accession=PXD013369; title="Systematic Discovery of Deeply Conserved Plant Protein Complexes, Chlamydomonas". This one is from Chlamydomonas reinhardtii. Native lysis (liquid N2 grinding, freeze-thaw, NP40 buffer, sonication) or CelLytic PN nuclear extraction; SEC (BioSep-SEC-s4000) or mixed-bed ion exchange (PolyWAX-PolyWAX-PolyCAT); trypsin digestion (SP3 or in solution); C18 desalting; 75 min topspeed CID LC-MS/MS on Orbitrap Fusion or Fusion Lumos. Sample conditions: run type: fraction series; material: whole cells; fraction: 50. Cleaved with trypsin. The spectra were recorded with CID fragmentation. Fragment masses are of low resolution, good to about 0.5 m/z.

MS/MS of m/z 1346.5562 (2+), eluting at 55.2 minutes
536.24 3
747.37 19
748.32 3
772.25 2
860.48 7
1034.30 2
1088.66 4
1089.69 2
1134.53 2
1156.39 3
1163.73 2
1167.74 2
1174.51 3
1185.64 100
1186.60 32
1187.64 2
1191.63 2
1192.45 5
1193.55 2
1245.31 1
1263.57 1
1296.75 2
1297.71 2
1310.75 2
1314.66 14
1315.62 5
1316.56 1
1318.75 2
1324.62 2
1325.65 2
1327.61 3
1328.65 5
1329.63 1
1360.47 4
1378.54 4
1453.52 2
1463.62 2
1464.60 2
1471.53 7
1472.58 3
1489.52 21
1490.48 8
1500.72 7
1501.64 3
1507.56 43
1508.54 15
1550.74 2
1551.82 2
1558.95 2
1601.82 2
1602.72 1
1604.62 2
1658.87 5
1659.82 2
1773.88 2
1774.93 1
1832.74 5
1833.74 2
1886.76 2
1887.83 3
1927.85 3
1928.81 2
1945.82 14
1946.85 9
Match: EDWDDEEDGTWEPPMIPNPEYK
Estimated probability: 0.90
Mods: none
Share of listed intensity explained: 84%
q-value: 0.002
Neutral mass: 2691.098 Da
Order taken from the database: E1-E7, G9-T10, P14-M15, P17-N18, P19-K22
Peak identities: 536.24 = y4, 747.37 = y6, 860.48 = y7, 1088.66 = y9, 1185.64 = y10, 1314.66 = y11, 1500.72 = y12, 1658.87 = y14, 1773.88 = y15, 1192.45 = b10, 1378.54 = b11, 1507.56 = b12, 1604.62 = b13, 1832.74 = b15, 1945.82 = b16, 1167.74 = y10-18, 772.25 = b6-18, 1174.51 = b10-18, 1360.47 = b11-18, 1489.52 = b12-18, 1927.85 = b16-18, 748.32 = y6 iso1, 1089.69 = y9 iso1, 1186.60 = y10 iso1, 1193.55 = b10 iso1, 1315.62 = y11 iso1, 1490.48 = b12-18 iso1, 1501.64 = y12 iso1, 1508.54 = b12 iso1, 1659.82 = y14 iso1, 1774.93 = y15 iso1, 1833.74 = b15 iso1, 1946.85 = b16 iso1